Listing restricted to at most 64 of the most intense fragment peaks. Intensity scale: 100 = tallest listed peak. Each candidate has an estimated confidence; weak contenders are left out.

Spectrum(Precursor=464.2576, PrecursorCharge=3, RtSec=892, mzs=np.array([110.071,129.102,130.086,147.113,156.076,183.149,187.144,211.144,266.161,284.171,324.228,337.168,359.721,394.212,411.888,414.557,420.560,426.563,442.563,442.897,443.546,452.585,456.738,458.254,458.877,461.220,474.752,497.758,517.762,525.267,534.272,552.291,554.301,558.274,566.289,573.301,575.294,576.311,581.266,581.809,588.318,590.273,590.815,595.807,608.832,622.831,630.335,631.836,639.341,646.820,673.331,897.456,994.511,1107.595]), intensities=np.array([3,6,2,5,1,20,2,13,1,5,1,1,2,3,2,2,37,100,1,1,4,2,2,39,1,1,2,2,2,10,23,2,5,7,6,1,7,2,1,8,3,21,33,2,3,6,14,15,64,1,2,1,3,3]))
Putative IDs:
* LPIHRTPYEHK (almost certain)
PTMs: none | Elemental formula: C64H99N19O16 | Precursor error: -0.5 ppm | Cleavages seen: 6 of 10
Interpreted peaks: imm H (110.071) | y1-H2O (129.102) | y1-NH3 (130.086) | y1 (147.113) | a2 (183.149) | b2 (211.144) | y2-H2O (266.161) | y2 (284.171) | b3 (324.228) | y5^2 (337.168) | b6^2 (359.721) | y9^3 (394.212) | y10^3 (426.563) | y7-H2O^2 (456.738) | parent-H2O^3 (458.254) | y8-H2O^2 (525.267) | y8^2 (534.272) | b9^2 (554.301) | y9-H2O^2 (581.809) | y9^2 (590.815) | b10^2 (622.831) | y10-H2O^2 (630.335) | y10^2 (639.341) | y5 (673.331) | b9 (1107.595)

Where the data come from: Sample conditions: run type: standard. MS/MS fragmentation: HCD. Material: synthetic peptides.